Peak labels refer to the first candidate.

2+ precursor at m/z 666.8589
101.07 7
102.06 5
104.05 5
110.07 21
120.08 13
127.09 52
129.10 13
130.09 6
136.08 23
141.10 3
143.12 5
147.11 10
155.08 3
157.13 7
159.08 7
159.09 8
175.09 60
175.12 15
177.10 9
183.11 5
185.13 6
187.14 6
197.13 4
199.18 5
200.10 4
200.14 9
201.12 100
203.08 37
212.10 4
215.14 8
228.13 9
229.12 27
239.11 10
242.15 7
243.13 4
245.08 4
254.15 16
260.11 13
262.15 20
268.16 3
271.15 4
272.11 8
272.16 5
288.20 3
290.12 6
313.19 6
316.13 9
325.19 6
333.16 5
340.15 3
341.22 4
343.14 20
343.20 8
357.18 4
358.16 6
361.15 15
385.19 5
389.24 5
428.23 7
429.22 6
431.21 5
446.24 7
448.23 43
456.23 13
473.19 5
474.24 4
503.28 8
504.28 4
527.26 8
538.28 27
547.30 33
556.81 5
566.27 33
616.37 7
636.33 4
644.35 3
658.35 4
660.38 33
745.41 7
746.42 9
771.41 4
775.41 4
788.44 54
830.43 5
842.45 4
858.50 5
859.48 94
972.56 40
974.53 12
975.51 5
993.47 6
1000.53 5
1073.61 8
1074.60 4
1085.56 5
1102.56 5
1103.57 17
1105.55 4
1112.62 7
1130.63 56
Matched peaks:
mz,ion
175.12,y1 +R
262.15,y2 +S
448.23,y3 +W
547.30,y4 +V
660.38,y5 +L
788.44,y6 +Q
859.48,y7 +A
972.56,y8 +L
1073.61,y9 +T
1130.63,y10 +G
203.08,b2 +AM
260.11,b3 +G
361.15,b4 +T
474.24,b5 +L
431.21,y3-NH3
771.41,y6-NH3
842.45,y7-NH3
1112.62,y10-H2O
556.81,y10-H2O^2+
343.14,b4-H2O
456.23,b5-H2O
527.26,b6-H2O
175.09,a2
333.16,a4
446.24,a5
157.13,int LA-CO
159.08,int GT
185.13,int LA
187.14,int TL-CO
197.13,int TL-H2O
200.10,int AQ
215.14,int TL
242.15,int QL
254.15,int GTL-H2O
272.11,int MGT-H2O
272.16,int GTL
290.12,int MGT
313.19,int LAQ
341.22,int QLV
343.20,int GTLA
101.07,imm(Q)
104.05,imm(M)
159.09,imm(W)
Hits:
1. AMGTLAQLVWSR	99%
Mods: none | Theoretical neutral mass: 1331.7020 Da | Error: +0.9 ppm | Backbone bonds with an ion: 10 of 11 | Precursor neutral mass: 1331.703 Da

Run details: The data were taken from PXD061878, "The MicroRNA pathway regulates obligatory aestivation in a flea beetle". Organism of origin: Psylliodes chrysocephalus. Sample conditions: material: whole body, adult females (pool of 4). Cleaved with trypsin. The instrument in this experiment was Q Exactive; ions were fragmented by HCD.